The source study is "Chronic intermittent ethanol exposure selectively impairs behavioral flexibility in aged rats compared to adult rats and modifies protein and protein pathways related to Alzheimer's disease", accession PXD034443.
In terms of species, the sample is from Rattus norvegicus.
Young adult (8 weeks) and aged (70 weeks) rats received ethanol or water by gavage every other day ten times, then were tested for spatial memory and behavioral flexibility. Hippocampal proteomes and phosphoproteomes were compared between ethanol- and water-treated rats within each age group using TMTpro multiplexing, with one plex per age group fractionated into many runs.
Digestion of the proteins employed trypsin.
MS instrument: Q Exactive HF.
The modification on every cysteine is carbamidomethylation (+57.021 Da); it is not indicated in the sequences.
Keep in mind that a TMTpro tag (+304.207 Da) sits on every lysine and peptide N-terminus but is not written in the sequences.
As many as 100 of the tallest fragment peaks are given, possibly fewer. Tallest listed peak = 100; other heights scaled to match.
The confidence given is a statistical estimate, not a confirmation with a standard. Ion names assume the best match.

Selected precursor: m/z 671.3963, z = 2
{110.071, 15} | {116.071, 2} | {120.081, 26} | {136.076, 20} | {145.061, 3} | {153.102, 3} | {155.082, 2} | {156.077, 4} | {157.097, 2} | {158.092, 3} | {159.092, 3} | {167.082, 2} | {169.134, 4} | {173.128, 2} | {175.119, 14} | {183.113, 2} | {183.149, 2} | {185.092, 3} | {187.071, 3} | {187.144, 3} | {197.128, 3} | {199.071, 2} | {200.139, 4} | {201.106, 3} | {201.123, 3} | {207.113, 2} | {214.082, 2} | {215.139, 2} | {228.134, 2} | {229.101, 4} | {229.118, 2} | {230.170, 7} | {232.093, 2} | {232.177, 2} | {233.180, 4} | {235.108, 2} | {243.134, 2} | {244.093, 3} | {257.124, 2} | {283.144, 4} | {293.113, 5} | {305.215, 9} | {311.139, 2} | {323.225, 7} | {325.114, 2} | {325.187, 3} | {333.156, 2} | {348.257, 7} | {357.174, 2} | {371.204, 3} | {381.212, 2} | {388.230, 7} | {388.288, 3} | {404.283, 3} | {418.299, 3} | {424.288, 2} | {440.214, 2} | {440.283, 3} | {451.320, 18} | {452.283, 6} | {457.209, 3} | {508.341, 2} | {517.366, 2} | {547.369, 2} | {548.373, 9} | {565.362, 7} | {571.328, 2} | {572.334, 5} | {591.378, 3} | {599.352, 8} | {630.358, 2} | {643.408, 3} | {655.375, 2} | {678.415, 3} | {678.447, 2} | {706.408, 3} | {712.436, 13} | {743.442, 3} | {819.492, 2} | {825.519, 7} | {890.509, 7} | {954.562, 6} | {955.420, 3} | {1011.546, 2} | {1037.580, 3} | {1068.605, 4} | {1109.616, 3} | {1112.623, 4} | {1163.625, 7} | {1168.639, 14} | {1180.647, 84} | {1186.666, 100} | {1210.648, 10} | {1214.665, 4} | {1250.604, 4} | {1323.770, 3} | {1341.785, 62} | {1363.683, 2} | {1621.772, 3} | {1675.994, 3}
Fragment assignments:
175.119  y1+
388.230  y3+
630.358  y5+
743.442  y6+
890.509  y7+
452.283  b1+
599.352  b2+
712.436  b3+
825.519  b4+
954.562  b5+
1068.605  b6+
158.092  y1-NH3+
371.204  y3-NH3+
424.288  a1+
1341.785  p+
120.081  F immonium
305.215  tag ion
Sequence: FFLLENVR
Conf.: confident, 99%
Runners-up: -
Modified residues: only the fixed ones; Chemical formula: C58[13C]7H101N13[15N]2O15; Precursor mass error: +0.2 ppm; Share of listed intensity explained: 27%; Bonds covered: 7 of 7; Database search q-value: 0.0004; Protein: DNA (cytosine-5)-methyltransferase 1 (Dnmt1, Q9Z330); Position in protein: 1267-1274; Species: Rattus norvegicus